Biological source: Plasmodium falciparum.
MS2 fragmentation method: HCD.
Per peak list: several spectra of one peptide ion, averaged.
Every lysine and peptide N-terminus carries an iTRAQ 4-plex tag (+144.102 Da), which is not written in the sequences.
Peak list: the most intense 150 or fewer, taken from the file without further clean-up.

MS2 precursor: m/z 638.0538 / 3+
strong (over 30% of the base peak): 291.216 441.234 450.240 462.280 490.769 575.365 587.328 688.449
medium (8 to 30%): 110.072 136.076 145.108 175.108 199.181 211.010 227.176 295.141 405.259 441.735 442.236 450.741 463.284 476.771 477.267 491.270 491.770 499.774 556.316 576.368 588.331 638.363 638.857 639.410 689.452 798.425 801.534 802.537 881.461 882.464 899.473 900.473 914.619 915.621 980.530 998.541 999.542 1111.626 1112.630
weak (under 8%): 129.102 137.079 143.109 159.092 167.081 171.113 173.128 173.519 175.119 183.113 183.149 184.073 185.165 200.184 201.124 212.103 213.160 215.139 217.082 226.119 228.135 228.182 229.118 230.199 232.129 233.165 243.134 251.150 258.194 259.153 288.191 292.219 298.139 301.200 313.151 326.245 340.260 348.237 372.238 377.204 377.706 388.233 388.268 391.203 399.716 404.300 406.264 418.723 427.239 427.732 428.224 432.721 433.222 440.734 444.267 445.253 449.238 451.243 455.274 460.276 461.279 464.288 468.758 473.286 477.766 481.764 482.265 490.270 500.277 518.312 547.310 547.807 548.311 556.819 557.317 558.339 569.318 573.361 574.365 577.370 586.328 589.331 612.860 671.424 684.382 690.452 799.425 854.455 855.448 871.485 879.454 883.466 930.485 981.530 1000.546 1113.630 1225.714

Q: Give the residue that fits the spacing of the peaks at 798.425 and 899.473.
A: The gap comes to 101.048. The residue that fits is threonine (T), residue mass 101.048.

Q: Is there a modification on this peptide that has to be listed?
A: The answer is no.

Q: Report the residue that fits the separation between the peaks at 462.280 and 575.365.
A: Between the peaks lies a gap of 113.085, matching leucine or isoleucine (L/I), for which the residue mass is 113.084.

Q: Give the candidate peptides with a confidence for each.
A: NLTNPNTVIILIGNK (99%)

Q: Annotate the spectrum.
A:
291.216	y1 +K
405.259	y2 +N
462.280	y3 +G
575.365	y4 +I
688.449	y5 +L
801.534	y6 +I
914.619	y7 +I
259.153	b1 +N
372.238	b2 +L
473.286	b3 +T
587.328	b4 +N
684.382	b5 +P
798.425	b6 +N
899.473	b7 +T
998.541	b8 +V
1111.626	b9 +I
388.233	y2-NH3
444.267	y3-H2O
445.253	y3-NH3
558.339	y4-NH3
671.424	y5-NH3
455.274	b3-H2O
569.318	b4-H2O
881.461	b7-H2O
980.530	b8-H2O
871.485	a7
171.113	int(IG)
173.128	int(TV-CO)
183.113	int(TV-H2O)
185.165	int(VI-CO)
199.181	int(II-CO)
201.124	int(TV)
212.103	int(NP)
213.160	int(VI)
215.139	int(LT)
227.176	int(II)
295.141	int(TNP-H2O)
313.151	int(TNP)
326.245	int(VII)
340.260	int(IIL)
145.108	cleaved tag
200.184	int(II-CO) 13C
292.219	y1 13C
406.264	y2 13C
463.284	y3 13C
464.288	y3 13C2
576.368	y4 13C
577.370	y4 13C2
588.331	b4 13C
589.331	b4 13C2
689.452	y5 13C
690.452	y5 13C2
799.425	b6 13C
802.537	y6 13C
882.464	b7-H2O 13C
883.466	b7-H2O 13C2
900.473	b7 13C
915.621	y7 13C
981.530	b8-H2O 13C
999.542	b8 13C
1000.546	b8 13C2
1112.630	b9 13C
1113.630	b9 13C2

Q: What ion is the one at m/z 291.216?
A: Identity of m/z 291.216: y1 - the last residue (K), charge 1+.